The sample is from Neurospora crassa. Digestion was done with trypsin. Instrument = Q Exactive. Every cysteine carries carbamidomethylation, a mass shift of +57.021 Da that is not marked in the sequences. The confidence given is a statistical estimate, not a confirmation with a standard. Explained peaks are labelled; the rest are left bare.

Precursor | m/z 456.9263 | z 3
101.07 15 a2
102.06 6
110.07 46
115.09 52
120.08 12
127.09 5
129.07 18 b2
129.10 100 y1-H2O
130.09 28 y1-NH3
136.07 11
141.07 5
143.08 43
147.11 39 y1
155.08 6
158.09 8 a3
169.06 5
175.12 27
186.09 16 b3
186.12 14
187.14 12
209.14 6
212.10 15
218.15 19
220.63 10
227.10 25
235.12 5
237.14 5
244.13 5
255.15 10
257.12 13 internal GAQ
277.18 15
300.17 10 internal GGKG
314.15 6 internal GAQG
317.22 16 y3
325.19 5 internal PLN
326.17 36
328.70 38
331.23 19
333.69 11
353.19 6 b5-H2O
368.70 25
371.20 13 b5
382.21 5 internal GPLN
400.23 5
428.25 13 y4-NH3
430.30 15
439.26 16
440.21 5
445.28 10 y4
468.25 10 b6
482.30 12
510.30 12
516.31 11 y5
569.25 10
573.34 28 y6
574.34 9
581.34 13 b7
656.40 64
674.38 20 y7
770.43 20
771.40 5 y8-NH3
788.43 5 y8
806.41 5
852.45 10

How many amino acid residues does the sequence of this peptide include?
The peptide has 15 residues.

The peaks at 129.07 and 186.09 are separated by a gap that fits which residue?
Observed 57.02, residue mass 57.02, matched to glycine (G).

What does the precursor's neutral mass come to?
The calculation (m/z − 1.00728) × 3 returns 1367.757 Da.

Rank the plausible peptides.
{"AGGKGPLNTGAQGIK": 0.99}